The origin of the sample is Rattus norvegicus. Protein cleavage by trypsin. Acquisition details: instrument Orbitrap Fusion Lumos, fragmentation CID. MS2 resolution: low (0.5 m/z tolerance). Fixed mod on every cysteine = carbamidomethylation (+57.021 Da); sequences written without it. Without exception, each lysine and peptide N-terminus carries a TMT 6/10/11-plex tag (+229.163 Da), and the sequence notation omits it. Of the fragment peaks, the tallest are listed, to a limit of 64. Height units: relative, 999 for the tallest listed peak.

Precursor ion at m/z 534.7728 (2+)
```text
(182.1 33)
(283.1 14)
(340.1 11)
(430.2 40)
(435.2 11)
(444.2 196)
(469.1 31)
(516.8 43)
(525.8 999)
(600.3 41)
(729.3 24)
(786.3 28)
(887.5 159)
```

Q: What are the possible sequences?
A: ELQEGTY (prob. 99%)

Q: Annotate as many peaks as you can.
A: 525.8 [parent-H2O^2+]; 444.2 [a2]; 887.5 [b6]; 600.3 [b3]; 182.1 [y1]; 469.1 [y4]; 786.3 [b5]; 729.3 [b4]; 283.1 [y2]; 340.1 [y3]

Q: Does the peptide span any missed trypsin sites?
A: There are none.